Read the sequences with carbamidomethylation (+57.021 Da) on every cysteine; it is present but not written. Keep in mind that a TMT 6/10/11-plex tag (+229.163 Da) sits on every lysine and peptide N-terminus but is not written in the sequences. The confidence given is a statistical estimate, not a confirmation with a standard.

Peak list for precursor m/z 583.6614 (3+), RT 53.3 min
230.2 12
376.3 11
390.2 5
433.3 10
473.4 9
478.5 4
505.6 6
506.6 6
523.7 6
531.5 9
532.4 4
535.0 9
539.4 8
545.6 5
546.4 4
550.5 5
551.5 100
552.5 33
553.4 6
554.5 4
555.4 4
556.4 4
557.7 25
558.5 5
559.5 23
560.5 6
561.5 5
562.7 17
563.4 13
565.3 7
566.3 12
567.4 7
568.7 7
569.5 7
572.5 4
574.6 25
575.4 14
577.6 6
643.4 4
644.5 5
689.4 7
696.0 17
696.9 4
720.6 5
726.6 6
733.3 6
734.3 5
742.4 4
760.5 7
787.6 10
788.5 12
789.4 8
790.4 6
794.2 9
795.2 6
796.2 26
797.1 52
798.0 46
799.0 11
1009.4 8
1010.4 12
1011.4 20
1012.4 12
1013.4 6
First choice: ESTSCPVVQKR (0.90)
Formula: C68[13C]8H131N19[15N]2O23S | Calculated mass: 1747.9656 Da | Precursor error: -1.9 ppm | Share of listed intensity explained: 5% | Bond coverage: 2 of 10 | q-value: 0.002 | Protein match: Nucleolar protein 11 (NOL11, Q9H8H0) | Taxon: Homo sapiens | Observed mass: 1747.962 Da | Residues the ladder does not order: S2-C5, P6-R11
Interpreted peaks: 696.0 [y10^2+], 794.2 [b5], 795.2 [b5 iso1], 478.5 [y6^2+]

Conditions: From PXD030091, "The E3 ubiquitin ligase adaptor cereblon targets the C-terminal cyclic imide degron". Organisms in this study: Homo sapiens and Bos taurus. Conditions of this sample: strain: MM.1S; material: cells. Enzymatic digestion was performed using trypsin. Data were collected with CID fragmentation on Orbitrap Fusion Lumos. The fragment scans are low resolution (about ±0.5 m/z).